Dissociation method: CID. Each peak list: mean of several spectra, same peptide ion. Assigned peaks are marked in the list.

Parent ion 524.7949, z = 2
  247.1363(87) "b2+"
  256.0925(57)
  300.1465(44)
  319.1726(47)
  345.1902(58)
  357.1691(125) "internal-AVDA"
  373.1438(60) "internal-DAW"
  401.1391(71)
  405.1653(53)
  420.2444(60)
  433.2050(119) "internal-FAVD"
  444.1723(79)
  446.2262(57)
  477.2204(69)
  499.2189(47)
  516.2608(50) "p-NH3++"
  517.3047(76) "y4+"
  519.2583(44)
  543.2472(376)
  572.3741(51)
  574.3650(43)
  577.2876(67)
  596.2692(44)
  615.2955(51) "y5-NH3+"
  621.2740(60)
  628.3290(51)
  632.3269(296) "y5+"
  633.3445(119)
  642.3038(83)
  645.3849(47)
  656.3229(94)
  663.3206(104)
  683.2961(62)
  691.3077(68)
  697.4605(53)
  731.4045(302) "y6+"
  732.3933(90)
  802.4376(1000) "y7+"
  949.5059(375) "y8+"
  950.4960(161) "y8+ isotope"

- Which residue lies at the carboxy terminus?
  K = lysine.

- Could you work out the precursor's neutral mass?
  It is 1047.575 Da, since (m/z − 1.00728) × 2 gives that value.

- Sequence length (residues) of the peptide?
  It has 9 residues.

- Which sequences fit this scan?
  VFAVDAWLK, probability 0.99